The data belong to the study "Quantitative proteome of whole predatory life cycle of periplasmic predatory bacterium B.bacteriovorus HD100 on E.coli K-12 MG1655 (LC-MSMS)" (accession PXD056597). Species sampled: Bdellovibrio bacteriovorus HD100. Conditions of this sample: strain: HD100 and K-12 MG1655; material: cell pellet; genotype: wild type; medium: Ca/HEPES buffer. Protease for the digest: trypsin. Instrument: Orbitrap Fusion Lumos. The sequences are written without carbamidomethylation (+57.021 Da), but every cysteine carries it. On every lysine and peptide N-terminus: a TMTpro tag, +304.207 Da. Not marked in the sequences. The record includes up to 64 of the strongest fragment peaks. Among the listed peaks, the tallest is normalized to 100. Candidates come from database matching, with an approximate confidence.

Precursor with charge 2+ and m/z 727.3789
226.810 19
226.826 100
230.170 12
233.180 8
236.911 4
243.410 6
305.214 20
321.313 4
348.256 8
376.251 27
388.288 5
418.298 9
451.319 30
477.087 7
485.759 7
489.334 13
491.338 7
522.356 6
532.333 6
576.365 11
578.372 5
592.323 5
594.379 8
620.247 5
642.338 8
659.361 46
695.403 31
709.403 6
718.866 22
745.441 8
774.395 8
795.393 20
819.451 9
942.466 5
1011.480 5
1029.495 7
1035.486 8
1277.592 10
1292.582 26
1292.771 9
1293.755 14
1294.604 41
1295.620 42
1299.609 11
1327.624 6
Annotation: 659.36 [y5] | 718.87 [precursor-NH3(2+)] | 305.21 [cleaved tag] | 795.39 [b4] | 642.34 [y5-NH3] | 774.40 [y6] | 1035.49 [y8] | 1029.50 [b6] | 1011.48 [b6-H2O] | 942.47 [b5]
Potential peptides: {"NNFDFSHLR": "very high"}
Mods: only the fixed ones | Molecular formula: C59[13C]7H97N17[15N]2O18 | Calculated mass: 1452.7435 Da | Precursor mass error: -0.1 ppm | Intensity explained: 22% | Backbone bonds with an ion: 5 of 8 | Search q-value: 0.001 | Measured neutral mass: 1452.743 Da | Order not shown by the fragments: N2-F3, H7-R9